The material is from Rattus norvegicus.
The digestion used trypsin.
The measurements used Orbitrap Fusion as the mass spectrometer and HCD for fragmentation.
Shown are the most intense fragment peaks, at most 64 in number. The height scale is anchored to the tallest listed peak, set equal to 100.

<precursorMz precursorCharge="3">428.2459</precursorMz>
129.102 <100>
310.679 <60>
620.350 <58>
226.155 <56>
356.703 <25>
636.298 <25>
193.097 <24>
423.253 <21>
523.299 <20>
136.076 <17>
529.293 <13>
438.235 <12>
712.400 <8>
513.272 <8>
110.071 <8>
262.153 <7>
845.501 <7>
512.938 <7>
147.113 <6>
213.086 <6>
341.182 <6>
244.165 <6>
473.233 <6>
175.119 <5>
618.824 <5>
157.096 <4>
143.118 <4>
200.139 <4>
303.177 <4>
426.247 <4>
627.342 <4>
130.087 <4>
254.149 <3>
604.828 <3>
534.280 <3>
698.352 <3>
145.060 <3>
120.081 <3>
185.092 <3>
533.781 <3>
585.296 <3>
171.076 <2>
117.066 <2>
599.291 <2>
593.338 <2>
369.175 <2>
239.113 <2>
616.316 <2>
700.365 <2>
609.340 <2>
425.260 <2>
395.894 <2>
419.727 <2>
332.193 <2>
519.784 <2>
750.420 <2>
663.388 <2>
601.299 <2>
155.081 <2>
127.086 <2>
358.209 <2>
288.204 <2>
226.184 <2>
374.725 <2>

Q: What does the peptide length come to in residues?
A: The peptide has 12 residues.

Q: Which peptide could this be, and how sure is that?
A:
- PKPDPKPPGPPR (confidence 0.99)

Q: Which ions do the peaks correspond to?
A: 175.119 (y1); 426.247 (y4); 523.299 (y5); 262.153 (y5(2+)); 620.350 (y6); 310.679 (y6(2+)); 374.725 (y7(2+)); 845.501 (y8); 423.253 (y8(2+)); 529.293 (y10(2+)); 593.338 (y11(2+)); 395.894 (y11(3+)); 226.155 (b2); 438.235 (b4); 663.388 (b6); 332.193 (b6(2+)); 127.086 (int PG-28); 155.081 (int PG); 185.092 (int PD-28); 213.086 (int PD); 341.182 (int KPD)